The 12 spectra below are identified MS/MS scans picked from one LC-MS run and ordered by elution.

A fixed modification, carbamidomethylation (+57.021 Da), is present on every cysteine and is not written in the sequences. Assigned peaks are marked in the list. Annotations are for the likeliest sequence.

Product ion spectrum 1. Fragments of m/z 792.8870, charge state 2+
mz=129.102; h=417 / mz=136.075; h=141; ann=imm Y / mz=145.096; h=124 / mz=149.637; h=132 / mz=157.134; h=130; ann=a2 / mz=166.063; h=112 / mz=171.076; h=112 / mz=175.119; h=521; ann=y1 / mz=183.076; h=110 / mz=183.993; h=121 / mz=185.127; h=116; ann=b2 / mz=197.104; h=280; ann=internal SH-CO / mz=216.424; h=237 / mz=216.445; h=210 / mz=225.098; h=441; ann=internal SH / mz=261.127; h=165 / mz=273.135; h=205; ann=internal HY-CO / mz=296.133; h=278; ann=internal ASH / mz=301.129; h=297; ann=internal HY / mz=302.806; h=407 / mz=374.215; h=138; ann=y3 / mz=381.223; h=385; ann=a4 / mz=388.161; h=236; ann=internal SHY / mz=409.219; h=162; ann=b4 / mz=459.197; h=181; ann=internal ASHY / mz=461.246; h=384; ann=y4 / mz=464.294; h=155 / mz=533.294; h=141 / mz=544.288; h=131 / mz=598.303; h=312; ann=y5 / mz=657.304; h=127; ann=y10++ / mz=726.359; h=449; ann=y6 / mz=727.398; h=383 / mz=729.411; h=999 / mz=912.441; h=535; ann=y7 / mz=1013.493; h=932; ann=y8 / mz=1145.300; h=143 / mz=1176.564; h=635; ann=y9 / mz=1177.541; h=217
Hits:
  IASHYTWQHSAQR | firm, 99%
Chemical formula: C70H101N23O20
Theoretical neutral mass: 1583.7593 Da
Bond coverage: 10 of 12
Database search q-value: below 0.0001
Taxon: Proteus mirabilis

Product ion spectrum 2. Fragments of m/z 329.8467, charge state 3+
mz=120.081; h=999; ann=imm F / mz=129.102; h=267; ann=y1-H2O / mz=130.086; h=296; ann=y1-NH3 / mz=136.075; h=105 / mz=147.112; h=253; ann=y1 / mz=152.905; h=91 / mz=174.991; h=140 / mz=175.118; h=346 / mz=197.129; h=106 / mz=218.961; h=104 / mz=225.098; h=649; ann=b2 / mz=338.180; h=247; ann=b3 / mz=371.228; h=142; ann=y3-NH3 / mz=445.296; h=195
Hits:
  SHIFDQLK | good, 90%
Chemical formula: C45H70N12O13
Theoretical neutral mass: 986.5185 Da
Bond coverage: 3 of 7
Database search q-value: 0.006
Taxon: Proteus mirabilis

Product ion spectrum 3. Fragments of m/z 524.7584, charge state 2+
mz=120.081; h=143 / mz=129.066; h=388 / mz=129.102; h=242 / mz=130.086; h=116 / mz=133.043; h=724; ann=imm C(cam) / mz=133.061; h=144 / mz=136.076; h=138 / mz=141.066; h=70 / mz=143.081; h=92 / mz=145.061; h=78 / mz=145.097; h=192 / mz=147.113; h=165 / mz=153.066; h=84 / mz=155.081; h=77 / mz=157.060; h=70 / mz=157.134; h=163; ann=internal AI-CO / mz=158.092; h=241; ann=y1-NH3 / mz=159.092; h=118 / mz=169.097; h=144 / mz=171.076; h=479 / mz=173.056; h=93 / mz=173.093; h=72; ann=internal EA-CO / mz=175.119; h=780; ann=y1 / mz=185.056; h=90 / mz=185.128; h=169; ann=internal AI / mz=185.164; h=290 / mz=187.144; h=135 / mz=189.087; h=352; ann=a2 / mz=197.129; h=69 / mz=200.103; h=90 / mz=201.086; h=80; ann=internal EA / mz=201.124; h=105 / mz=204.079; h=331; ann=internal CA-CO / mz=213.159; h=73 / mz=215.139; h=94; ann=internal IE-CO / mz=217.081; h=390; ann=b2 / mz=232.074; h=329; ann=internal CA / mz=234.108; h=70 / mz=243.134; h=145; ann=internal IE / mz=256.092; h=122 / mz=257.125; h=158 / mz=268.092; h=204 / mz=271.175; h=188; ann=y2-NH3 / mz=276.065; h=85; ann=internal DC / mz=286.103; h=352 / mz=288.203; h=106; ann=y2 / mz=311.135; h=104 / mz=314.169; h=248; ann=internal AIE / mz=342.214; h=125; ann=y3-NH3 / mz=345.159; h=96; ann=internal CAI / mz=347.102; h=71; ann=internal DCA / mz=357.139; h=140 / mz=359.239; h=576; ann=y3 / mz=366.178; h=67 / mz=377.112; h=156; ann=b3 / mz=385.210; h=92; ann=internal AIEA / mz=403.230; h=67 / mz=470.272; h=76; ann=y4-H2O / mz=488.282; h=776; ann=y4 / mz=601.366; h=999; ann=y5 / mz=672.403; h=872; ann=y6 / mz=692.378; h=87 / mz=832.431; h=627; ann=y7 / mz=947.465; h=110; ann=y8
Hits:
  TDCAIEAIR | firm, 99%
Chemical formula: C42H73N13O16S
Theoretical neutral mass: 1047.5019 Da
Bond coverage: 8 of 8
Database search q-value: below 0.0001
Taxon: Proteus mirabilis

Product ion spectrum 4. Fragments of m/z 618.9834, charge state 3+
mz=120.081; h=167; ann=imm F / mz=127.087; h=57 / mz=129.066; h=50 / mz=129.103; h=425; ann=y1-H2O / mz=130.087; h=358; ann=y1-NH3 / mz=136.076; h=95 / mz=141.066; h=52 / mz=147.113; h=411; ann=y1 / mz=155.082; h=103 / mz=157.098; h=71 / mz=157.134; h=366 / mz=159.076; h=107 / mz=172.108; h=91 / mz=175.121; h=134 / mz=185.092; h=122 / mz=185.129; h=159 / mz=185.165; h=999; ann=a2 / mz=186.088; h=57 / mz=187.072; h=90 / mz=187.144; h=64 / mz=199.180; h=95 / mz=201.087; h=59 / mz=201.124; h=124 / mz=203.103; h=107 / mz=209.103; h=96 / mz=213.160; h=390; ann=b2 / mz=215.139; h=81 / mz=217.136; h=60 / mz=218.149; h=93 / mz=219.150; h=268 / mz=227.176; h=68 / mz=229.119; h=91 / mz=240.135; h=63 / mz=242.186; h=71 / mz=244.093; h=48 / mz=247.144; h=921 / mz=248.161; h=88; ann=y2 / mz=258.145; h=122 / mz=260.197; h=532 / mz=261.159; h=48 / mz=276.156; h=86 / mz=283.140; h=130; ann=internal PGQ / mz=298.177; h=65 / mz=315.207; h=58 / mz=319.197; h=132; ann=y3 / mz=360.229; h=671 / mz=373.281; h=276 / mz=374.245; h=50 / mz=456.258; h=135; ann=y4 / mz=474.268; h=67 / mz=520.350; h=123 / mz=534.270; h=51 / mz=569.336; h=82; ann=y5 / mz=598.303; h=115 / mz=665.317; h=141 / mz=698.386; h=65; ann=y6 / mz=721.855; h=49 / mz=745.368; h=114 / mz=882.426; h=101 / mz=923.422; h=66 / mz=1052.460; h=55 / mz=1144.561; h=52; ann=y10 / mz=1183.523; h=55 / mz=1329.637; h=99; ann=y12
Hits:
  IVESPGQGQNFEIHATK | firm, 99%
Chemical formula: C81H127N23O27
Theoretical neutral mass: 1853.9272 Da
Bond coverage: 9 of 16
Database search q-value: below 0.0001
Taxon: Proteus mirabilis

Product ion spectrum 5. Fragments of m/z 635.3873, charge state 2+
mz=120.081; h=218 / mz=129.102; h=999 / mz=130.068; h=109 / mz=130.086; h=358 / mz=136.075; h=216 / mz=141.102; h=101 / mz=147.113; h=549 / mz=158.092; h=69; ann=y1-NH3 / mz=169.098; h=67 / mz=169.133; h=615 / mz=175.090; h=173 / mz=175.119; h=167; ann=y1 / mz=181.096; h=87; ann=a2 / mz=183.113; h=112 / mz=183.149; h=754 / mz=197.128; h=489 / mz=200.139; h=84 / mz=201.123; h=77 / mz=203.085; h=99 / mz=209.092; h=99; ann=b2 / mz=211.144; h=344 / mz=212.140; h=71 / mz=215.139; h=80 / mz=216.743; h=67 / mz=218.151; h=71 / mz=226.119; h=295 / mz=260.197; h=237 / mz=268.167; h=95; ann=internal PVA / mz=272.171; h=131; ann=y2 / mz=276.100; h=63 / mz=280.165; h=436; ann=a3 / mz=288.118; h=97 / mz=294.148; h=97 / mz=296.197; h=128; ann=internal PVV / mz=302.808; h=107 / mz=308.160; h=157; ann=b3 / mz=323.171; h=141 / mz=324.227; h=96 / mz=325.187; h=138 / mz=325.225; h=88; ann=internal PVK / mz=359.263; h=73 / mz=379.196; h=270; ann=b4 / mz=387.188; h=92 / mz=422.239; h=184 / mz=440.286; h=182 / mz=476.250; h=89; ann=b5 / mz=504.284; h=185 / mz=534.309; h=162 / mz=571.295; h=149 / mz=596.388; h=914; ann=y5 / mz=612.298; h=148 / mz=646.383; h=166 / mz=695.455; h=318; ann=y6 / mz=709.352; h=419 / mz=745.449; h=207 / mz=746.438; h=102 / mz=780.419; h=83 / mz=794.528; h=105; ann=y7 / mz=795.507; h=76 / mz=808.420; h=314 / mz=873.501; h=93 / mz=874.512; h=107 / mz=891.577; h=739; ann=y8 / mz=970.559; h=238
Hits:
  [-17.0265]-QPVAPVVPVKPR | firm, 99%
Chemical formula: C60H100N16O14
Theoretical neutral mass: 1268.7605 Da
Bond coverage: 8 of 11
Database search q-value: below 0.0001
Taxon: Proteus mirabilis
Apparently also in the isolation window: MAPPQVSAEVLK (2+, m/z 635.35): 147.113 (y1); 203.085 (b2); 260.197 (y2); 359.263 (y3); 745.449 (y7); 873.501 (y8); 970.559 (y9)

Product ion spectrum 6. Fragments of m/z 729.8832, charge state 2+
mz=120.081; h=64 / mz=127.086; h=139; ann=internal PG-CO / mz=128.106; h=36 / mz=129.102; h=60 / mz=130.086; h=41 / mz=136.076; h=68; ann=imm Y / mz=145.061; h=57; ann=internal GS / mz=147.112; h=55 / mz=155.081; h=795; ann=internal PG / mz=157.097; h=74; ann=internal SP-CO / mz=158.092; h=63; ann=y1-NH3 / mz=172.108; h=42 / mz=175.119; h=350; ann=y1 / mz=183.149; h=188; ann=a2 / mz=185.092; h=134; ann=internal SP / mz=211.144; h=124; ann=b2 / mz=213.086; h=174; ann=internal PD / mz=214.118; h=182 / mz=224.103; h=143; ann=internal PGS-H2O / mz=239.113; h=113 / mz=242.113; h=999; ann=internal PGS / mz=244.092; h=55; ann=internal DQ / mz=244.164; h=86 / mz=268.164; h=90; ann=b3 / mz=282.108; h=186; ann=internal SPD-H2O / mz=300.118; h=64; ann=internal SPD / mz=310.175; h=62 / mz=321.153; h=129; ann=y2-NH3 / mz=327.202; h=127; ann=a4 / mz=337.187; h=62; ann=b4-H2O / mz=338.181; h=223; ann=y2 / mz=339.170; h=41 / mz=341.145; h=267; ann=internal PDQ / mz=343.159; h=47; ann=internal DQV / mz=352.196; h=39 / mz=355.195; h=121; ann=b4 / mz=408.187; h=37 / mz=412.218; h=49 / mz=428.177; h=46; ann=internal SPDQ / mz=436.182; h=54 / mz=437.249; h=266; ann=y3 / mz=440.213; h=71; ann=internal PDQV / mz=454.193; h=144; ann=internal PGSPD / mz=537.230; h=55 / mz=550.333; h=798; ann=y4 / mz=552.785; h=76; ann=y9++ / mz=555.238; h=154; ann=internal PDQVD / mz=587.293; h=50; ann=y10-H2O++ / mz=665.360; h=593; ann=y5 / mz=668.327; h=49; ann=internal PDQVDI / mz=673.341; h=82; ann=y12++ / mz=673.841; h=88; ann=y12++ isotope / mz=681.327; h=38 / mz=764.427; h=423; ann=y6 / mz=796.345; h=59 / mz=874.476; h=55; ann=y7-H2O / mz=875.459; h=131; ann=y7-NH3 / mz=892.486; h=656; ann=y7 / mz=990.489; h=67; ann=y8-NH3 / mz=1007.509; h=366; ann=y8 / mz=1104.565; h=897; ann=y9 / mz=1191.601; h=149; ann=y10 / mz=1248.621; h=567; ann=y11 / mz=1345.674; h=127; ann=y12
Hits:
  IPGSPDQVDIVYR | firm, 99%
Chemical formula: C65H103N17O21
Theoretical neutral mass: 1457.7514 Da
Bond coverage: 12 of 12
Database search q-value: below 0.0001
Taxon: Proteus mirabilis

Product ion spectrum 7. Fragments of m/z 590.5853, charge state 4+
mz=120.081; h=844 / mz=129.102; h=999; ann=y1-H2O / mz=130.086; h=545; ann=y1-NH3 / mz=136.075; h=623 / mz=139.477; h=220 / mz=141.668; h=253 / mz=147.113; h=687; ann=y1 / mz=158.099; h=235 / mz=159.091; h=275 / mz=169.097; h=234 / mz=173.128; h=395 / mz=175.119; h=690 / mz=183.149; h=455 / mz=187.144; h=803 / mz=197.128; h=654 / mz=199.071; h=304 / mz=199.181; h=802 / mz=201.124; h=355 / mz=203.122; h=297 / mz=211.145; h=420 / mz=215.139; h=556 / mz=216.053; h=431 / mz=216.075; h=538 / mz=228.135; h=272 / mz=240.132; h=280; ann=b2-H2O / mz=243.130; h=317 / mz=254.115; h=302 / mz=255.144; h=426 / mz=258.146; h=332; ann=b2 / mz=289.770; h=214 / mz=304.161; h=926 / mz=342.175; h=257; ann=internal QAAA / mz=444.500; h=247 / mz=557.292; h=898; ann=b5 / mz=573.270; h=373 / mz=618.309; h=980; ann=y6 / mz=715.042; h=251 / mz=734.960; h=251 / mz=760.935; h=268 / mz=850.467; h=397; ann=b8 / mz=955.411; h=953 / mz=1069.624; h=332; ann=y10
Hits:
  KELDAPPVVQAAAPLIKPGTSEK | good, 90%
Chemical formula: C106H179N27O33
Theoretical neutral mass: 2358.3159 Da
Bond coverage: 6 of 22
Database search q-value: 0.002
Taxon: Proteus mirabilis

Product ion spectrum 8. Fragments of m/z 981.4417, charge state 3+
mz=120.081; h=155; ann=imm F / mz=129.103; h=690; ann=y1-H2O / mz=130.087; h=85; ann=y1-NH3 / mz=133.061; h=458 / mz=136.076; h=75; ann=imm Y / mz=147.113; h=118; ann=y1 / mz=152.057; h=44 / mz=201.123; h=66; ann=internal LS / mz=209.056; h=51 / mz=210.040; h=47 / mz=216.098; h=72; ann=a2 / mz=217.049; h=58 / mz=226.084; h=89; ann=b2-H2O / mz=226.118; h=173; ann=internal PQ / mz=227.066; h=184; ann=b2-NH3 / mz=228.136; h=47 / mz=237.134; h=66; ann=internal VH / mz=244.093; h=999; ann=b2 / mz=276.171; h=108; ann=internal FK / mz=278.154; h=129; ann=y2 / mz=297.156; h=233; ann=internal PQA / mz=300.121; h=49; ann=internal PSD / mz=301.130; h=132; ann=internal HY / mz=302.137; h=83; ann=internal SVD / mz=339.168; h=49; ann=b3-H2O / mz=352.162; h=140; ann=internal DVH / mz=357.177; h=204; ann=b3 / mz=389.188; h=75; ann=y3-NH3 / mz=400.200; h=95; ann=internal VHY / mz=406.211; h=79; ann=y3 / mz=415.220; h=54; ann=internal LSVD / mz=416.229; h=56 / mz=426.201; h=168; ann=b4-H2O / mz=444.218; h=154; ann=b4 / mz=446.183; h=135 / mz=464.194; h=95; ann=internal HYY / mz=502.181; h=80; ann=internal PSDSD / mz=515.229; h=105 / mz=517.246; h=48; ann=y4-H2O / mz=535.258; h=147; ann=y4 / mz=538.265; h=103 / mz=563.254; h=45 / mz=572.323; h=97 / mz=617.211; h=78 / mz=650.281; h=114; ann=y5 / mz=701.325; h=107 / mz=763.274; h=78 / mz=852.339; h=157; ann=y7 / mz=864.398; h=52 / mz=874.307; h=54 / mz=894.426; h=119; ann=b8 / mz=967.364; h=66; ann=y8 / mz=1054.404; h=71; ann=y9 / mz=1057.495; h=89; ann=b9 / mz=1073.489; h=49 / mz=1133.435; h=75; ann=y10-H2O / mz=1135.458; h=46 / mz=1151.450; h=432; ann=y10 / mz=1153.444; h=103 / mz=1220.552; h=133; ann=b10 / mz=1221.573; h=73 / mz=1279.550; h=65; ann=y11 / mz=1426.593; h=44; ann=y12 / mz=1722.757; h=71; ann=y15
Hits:
  DQLSVDVHYYPQAFKPSDSDDEQMK | firm, 99%
Chemical formula: C128H188N32O46S
Theoretical neutral mass: 2941.3076 Da
Bond coverage: 17 of 24
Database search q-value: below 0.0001
Taxon: Proteus mirabilis

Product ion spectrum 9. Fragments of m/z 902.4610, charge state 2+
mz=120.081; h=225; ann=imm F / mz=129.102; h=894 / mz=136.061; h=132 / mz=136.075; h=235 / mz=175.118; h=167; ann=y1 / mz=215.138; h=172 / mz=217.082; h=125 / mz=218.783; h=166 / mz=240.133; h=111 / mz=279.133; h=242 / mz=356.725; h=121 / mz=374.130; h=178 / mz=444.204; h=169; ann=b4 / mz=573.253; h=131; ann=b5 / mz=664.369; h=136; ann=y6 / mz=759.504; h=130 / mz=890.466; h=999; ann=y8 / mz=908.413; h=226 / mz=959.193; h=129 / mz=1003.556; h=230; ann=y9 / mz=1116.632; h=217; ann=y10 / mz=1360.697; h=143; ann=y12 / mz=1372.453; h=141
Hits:
  GEKEEDILPEAFATVR | good, 90%
Chemical formula: C79H126N20O28
Theoretical neutral mass: 1802.9050 Da
Bond coverage: 7 of 15
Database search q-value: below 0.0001
Taxon: Proteus mirabilis

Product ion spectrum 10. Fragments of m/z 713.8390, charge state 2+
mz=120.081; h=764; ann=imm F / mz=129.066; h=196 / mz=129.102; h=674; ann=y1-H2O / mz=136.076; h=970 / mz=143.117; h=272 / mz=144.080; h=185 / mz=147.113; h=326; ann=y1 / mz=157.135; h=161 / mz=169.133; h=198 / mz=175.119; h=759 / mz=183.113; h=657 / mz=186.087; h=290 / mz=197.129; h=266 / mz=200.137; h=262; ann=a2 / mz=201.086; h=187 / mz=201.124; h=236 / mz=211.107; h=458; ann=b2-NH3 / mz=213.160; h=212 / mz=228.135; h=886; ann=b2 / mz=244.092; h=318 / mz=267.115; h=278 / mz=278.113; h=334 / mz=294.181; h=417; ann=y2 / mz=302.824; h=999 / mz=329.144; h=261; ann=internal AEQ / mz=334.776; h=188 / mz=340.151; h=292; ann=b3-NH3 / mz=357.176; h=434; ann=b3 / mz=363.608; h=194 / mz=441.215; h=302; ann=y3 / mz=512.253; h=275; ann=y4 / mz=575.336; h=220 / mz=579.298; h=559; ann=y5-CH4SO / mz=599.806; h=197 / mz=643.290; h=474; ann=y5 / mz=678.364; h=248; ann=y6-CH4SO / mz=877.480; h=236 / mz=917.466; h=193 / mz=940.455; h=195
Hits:
  LNEAEQVMAM[+15.9949]FK | firm, 98%
Chemical formula: C61H99N15O20S2
Theoretical neutral mass: 1425.6632 Da
Bond coverage: 7 of 11
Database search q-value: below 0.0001
Taxon: Proteus mirabilis

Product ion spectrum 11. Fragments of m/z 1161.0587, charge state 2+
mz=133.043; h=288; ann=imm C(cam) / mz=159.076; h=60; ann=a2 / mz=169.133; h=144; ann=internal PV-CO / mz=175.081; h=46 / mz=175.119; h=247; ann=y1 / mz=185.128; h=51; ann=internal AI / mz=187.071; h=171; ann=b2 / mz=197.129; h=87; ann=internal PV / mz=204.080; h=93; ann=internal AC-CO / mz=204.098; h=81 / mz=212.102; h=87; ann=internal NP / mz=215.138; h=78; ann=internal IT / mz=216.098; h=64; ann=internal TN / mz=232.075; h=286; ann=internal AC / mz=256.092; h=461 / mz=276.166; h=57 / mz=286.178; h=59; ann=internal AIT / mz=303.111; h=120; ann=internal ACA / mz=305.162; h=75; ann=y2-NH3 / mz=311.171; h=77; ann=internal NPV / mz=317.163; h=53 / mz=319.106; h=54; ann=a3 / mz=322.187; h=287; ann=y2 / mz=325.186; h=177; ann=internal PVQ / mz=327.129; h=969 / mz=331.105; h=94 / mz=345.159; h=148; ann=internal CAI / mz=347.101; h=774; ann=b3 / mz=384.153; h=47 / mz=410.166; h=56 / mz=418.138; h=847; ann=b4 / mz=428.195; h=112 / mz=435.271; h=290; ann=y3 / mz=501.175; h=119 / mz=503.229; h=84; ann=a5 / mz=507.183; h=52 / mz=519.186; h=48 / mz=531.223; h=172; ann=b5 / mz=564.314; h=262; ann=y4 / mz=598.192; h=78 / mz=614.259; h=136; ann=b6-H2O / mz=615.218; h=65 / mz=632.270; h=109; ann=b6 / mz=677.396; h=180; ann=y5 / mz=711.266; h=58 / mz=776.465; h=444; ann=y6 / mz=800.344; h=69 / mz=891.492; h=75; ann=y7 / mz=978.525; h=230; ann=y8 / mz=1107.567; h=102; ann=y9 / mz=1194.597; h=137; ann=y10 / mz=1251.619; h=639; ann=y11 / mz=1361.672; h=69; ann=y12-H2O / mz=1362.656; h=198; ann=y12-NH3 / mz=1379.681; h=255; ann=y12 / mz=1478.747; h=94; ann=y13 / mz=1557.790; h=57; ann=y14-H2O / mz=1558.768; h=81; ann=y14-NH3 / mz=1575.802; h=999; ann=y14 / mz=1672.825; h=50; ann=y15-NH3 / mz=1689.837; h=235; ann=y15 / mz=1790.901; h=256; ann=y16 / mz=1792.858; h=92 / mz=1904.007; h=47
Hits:
  DACAITNPVQGSESDVIEIFR | firm, 99%
Chemical formula: C98H157N27O36S
Theoretical neutral mass: 2320.1005 Da
Bond coverage: 19 of 20
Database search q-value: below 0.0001
Taxon: Proteus mirabilis

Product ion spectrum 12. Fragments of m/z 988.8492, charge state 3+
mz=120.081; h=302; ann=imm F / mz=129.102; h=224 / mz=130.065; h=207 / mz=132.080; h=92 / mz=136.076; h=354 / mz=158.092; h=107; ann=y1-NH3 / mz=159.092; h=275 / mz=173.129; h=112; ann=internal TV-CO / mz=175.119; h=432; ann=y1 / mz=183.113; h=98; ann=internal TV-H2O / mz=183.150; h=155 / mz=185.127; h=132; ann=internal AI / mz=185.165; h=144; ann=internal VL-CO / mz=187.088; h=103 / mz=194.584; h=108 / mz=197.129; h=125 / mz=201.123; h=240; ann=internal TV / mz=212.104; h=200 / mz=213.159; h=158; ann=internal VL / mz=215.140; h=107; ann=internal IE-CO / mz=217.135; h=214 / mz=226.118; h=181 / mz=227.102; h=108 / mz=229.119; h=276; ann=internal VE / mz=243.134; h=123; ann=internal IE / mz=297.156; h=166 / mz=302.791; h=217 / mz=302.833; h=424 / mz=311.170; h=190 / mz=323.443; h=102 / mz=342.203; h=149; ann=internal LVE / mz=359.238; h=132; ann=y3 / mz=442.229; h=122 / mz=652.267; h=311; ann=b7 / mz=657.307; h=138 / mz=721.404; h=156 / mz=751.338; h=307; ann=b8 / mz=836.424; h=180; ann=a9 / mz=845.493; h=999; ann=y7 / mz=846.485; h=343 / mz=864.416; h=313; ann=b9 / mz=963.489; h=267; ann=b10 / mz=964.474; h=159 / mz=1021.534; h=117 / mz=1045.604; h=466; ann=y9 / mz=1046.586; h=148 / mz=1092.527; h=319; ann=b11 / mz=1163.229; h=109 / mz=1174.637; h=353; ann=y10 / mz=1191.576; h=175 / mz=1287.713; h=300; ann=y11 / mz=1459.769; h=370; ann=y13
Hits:
  GGEGHDVVLVEVGGTVGDIESLPFLEAIR | good, 90%
Chemical formula: C131H210N34O44
Theoretical neutral mass: 2963.5240 Da
Bond coverage: 12 of 28
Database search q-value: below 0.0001
Taxon: Proteus mirabilis

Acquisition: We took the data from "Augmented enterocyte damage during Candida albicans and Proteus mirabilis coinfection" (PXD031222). The study's record names Candida albicans and Proteus mirabilis HI4320. Pellets were bead-beaten in SDS lysis buffer; supernatants were concentrated on C4 SPE. Proteins were reduced, alkylated, acetone-precipitated and digested with trypsin/LysC. Nano-LC on a 50 cm C18 column, positive ESI, Q Exactive HF data-dependent Top15 HCD, label-free. Conditions of this sample: strain: HI4320; medium: KBM cell culture medium; treatment: none (unconditioned medium); time: 5 h. Digestion was done with trypsin. The instrument in this experiment was Q Exactive HF.